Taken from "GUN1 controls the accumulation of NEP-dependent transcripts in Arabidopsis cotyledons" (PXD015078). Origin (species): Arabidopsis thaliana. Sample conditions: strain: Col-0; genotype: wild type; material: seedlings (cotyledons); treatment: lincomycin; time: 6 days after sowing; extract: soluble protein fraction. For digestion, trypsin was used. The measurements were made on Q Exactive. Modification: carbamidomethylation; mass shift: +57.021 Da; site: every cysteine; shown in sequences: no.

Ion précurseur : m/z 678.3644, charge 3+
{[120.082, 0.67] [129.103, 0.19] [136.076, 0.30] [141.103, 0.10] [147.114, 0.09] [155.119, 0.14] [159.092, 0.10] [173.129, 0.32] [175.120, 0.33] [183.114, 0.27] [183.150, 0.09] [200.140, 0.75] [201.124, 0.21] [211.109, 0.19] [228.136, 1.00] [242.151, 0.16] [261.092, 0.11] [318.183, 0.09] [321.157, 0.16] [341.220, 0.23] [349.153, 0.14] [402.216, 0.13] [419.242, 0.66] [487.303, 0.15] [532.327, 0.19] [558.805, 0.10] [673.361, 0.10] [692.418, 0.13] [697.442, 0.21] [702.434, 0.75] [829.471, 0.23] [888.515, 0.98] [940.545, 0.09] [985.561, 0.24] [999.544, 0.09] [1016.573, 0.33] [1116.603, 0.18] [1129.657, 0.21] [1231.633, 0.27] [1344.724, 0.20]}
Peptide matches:
1. NLSGGFILDMGVHYIAGLR	90%
Modifications: none
Molecular formula: C92H145N25O25S
Calculated monoisotopic mass: 2032.0564 Da
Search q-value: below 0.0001
Measured neutral mass: 2032.071 Da
Order not fixed by the main ion series: N1-L2, S3-I7, G11-V12, Y14-L18
Marked peaks: F immonium (120.082), Y immonium (136.076), LS-CO internal (173.129), y1 (175.120), LS-H2O internal (183.114), a2 (200.140), LS internal (201.124), b2-NH3 (211.109), b2 (228.136), IAG internal (242.151), GFI internal (318.183), SGGF internal (349.153), y10++ (558.805), y6 (692.418), y7 (829.471), y9 (985.561), y10 (1116.603), y11 (1231.633), y12 (1344.724)